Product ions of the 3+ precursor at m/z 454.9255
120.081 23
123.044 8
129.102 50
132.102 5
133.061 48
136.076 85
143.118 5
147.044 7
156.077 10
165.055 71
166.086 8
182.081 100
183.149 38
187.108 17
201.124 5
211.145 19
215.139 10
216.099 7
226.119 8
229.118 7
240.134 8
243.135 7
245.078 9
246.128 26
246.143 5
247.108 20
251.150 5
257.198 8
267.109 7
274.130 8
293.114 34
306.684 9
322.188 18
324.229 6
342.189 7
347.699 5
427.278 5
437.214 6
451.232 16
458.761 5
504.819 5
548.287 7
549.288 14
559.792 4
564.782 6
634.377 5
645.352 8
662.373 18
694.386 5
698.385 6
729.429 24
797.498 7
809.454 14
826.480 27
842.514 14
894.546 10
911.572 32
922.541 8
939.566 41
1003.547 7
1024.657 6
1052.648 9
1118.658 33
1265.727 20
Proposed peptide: KKKTNEPILEY
How sure: 0.99
Theoretical neutral mass: 1361.7555 Da | Mass error: -0.6 ppm | Matched intensity: 42% | Protein match: Multifunctional fusion protein (alh-6, G5EC31) | Species: Caenorhabditis elegans | Observed mass: 1361.755 Da | Order not fixed by the main ion series: K3-E6
Assigned peaks: y1+ at 182.08, b2+ at 257.20, b2++ at 129.10, b6+ at 729.43, b7+ at 826.48, b8+ at 939.57, b9+ at 1052.65, y2-H2O+ at 293.11, b7-NH3+ at 809.45, b8-NH3+ at 922.54, a8+ at 911.57, a9+ at 1024.66, internal PIL at 324.23, imm(Y) at 136.08

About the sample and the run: Species: Caenorhabditis elegans. The sample: strain: syp-4::ha(ie29); gfp::cosa-1(meIs8); genotype: HA-tagged SYP-4, GFP-tagged COSA-1; material: meiotic nuclei from germline; time: young adult (48 hours after L1); medium: peptone-enriched nematode growth medium with E. coli OP50; treatment: bait: anti-HA antibody (SYP-4::HA); extract: anti-HA immunoprecipitation, in-gel digestion. The proteins had been digested by chymotrypsin.